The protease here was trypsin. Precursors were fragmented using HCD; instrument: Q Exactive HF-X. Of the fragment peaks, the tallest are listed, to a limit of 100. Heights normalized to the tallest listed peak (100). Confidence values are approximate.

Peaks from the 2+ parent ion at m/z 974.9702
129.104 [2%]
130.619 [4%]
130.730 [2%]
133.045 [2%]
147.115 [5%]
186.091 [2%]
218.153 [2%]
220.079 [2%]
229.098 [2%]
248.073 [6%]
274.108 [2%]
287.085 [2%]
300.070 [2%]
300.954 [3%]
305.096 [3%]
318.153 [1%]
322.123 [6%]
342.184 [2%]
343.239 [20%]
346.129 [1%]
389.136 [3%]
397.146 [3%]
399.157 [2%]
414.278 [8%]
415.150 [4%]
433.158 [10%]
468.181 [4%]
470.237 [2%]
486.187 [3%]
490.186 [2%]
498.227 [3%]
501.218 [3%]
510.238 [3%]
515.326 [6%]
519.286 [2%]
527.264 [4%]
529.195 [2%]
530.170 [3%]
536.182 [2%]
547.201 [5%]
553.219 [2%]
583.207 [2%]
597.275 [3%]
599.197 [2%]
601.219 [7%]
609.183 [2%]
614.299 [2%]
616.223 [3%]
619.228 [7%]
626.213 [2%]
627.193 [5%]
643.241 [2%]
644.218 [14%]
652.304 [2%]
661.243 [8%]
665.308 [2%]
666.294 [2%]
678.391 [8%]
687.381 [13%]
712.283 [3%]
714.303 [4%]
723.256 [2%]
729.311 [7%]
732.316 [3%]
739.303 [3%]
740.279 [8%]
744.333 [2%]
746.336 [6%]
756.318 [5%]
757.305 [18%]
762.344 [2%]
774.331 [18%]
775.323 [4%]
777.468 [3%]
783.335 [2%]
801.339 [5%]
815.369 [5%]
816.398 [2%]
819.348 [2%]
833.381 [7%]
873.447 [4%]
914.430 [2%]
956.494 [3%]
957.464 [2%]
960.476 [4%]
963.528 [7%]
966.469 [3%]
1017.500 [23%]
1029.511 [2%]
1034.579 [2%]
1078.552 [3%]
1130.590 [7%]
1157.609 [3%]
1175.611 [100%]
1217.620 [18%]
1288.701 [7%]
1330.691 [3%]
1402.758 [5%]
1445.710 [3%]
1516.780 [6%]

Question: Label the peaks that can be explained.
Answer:
y1 +K 147.115
y2 +A 218.153
y5 +SDV 519.286
y7 +PA 687.381
y9 +GE 873.447
y10 +S 960.476
y11 +G 1017.500
y12 +I 1130.590
y13 +S 1217.620
y14 +I 1330.691
y15 +D 1445.710
y16 +A 1516.780
b3 +ETD 346.129
b4 +S 433.158
b6 +AD 619.228
b7 +I 732.316
b8 +S 819.348
y1-H2O 129.104
b4-H2O 415.150
b5-H2O 486.187
b6-H2O 601.219
b7-H2O 714.303
b8-H2O 801.339
b9-H2O 914.430
p-NH3++ 966.469
internal DSA 274.108
internal DSAD 389.136

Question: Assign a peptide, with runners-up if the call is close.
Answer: ETDSADISIGSGEPASDVAK (99%)
Apparently also in the isolation window: C[Carbamidomethyl]SGQNNIPDGEVYTAPVK (2+, m/z 974.96): b2 248.073, b3 305.096, y3 343.239, y4 414.278, y5 515.326, b5 547.201, b6 661.243, y6 678.391, b7 774.331, y9 963.528, y10 1078.552, y11 1175.611, y12 1288.701